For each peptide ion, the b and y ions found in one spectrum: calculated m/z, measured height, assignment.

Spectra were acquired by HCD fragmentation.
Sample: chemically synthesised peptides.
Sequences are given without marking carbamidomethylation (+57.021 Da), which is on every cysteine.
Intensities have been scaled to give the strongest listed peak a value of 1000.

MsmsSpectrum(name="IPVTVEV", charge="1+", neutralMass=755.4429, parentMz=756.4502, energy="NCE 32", mz=[643.37, 639.37, 510.33, 447.24, 411.26, 310.21, 247.13, 211.14], intensity=[630, 390, 540, 100, 1000, 420, 200, 990], assignment=["y6", "b6", "b5", "y4", "b4", "b3", "y2", "b2"])

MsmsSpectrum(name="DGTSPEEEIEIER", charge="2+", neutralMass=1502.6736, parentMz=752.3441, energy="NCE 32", mz=[1230.58, 1143.55, 1046.50, 917.46, 788.41, 659.37, 615.80, 572.28, 546.29, 417.25, 361.14, 304.16, 274.10, 175.12, 173.06], intensity=[160, 1000, 210, 320, 200, 190, 110, 640, 200, 110, 30, 80, 160, 100, 60], assignment=["y10", "y9", "y8", "y7", "y6", "y5", "y10++", "y9++", "y4", "y3", "b4", "y2", "b3", "y1", "b2"])

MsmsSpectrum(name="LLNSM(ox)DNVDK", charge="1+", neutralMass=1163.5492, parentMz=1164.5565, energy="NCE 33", mz=[1051.47, 1018.45, 938.39, 903.42, 824.35, 804.36, 737.31, 690.31, 590.28, 575.29, 475.25, 428.25, 361.21, 341.22, 262.14, 227.18, 147.11], intensity=[70, 40, 210, 90, 210, 170, 190, 140, 700, 40, 1000, 200, 240, 370, 500, 360, 120], assignment=["y9", "b9", "y8", "b8", "y7", "b7", "y6", "b6", "y5", "b5", "y4", "b4", "y3", "b3", "y2", "b2", "y1"])

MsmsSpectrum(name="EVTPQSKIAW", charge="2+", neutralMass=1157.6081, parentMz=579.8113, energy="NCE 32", mz=[883.49, 829.46, 770.40, 732.40, 604.35, 517.31, 465.76, 442.25, 415.23, 366.71, 330.17, 276.13, 229.12, 205.10], intensity=[70, 510, 60, 130, 230, 50, 230, 50, 1000, 20, 80, 230, 350, 840], assignment=["b8", "y7", "b7", "y6", "y5", "y4", "y8++", "b8++", "y7++", "y6++", "b3", "y2", "b2", "y1"])

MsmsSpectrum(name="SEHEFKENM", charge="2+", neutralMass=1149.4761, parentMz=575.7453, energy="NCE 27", mz=[1001.43, 934.41, 887.39, 797.35, 758.35, 668.31, 630.25, 532.23, 521.24, 501.22, 483.18, 467.71, 444.20, 393.14, 354.14, 264.10, 217.08, 150.06], intensity=[50, 120, 90, 220, 60, 170, 130, 60, 70, 170, 160, 1000, 40, 20, 190, 100, 60, 60], assignment=["b8", "y7", "b7", "y6", "b6", "y5", "b5", "y8++", "y4", "b8++", "b4", "y7++", "b7++", "y3", "b3", "y2", "b2", "y1"])

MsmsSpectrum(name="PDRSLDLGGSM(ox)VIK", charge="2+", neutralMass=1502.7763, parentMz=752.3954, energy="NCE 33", mz=[1357.68, 1244.59, 1145.53, 1135.60, 998.49, 911.46, 854.44, 820.46, 797.42, 707.38, 684.33, 646.36, 622.80, 573.27, 499.75, 456.22, 399.21, 369.19, 359.27, 260.20, 147.11], intensity=[278, 444, 389, 56, 389, 333, 111, 333, 222, 167, 1000, 444, 333, 667, 222, 111, 111, 167, 167, 889, 833], assignment=["b13", "b12", "b11", "y11", "b10", "b9", "b8", "y8", "b7", "y7", "b6", "y12++", "b12++", "b11++", "b10++", "b4", "b7++", "b3", "y3", "y2", "y1"])